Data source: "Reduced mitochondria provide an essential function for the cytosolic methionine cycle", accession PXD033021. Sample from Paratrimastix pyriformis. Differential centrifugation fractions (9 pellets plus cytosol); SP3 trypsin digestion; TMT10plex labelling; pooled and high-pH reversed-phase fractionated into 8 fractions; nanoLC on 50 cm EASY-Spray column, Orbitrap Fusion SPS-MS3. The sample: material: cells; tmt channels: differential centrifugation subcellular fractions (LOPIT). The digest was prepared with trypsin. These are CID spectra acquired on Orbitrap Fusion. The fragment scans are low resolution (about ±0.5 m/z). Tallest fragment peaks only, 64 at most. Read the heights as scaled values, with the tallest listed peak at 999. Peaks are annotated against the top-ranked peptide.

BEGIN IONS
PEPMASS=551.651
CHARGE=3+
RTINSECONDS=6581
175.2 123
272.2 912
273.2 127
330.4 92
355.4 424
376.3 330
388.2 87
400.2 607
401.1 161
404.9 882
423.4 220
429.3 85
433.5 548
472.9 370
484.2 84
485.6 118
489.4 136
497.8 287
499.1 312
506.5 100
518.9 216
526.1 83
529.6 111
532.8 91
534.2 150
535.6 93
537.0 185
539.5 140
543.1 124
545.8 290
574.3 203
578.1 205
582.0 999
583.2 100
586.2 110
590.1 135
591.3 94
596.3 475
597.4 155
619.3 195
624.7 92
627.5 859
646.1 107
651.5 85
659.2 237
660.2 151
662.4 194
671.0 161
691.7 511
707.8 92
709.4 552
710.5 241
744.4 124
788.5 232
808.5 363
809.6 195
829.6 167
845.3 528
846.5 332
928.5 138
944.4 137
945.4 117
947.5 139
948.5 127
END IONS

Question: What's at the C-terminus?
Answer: Arginine (R)

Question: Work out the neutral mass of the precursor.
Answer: 1651.931 Da = 3 × (m/z − 1.00728).

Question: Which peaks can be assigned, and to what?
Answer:
175.2	y1 +R
272.2	y2 +P
400.2	y3 +Q
499.1	y4 +V
659.2	y5 +C[Carbamidomethyl]
788.5	y6 +E
845.3	y7 +G
423.4	y7^2+
944.4	y8 +V
472.9	y8^2+
529.6	y9^2+ +L
596.3	b4
709.4	b5 +L
808.5	b6 +V
404.9	b6^2+
433.5	b7^2+ +G
497.8	b8^2+ +E
578.1	b9^2+ +C[Carbamidomethyl]
627.5	b10^2+ +V
691.7	b11^2+ +Q
545.8	precursor-H2O^3+
401.1	y3 13C
597.4	b4 13C
710.5	b5 13C
809.6	b6 13C
846.5	y7 13C

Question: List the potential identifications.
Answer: [TMT6plex]-GPLVLVGEC[Carbamidomethyl]VQPR
Est. probability: 0.99

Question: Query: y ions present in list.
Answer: y1, y2, y3, y4, y5, y6, y7, y8 and y9.

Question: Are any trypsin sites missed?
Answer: The peptide contains none.

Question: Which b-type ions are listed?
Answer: b4, b5, b6, b7, b8, b9, b10 and b11.